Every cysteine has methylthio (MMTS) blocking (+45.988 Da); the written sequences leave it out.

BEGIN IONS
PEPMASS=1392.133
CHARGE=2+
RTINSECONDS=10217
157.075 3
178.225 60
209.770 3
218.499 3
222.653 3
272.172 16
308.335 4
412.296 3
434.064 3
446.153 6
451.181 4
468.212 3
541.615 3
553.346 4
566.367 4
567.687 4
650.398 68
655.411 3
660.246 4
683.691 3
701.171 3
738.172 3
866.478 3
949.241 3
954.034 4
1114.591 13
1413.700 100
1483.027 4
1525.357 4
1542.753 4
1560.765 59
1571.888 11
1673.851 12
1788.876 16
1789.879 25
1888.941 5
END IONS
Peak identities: 272.172: y2 +PR | 553.346: y5 +PAL | 650.398: y6 +P | 866.478: y8 +SE | 1114.591: y10 +FT | 1413.700: y13 +PSD | 1560.765: y14 +F | 1673.851: y15 +I | 1788.876: y16 +D | 451.181: b4 | 1542.753: y14-H2O | 446.153: int DQDS | 1789.879: y16 M+1
Call: TSFDQDSDVDIFPSDFTSEPPALPR (fairly high)
Modifications: none; Chemical formula: C123H179N29O45; Theoretical neutral mass: 2782.2610 Da; Explained intensity: 69%; Bonds covered: 10 of 24; Precursor neutral mass: 2782.251 Da; Order not fixed by the main ion series: T1-D4, Q5-V9, P13-D15, F16-T17, S18-E19, P21-L23, P24-R25

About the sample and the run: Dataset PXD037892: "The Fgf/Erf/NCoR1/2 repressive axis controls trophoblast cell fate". The biological material was derived from Mus musculus. Sample conditions: strain: TSGFP trophoblast stem cell line; material: trophoblast stem cells; genotype: Tbl1x-3xFlag overexpression; treatment: PD0325901; dose: 3 µM; extract: anti-FLAG co-immunoprecipitation of nuclear extract, on-bead digest; method: Orbitrap Fusion Lumos. Proteins were subjected to digestion with trypsin. Peptides were fragmented with HCD.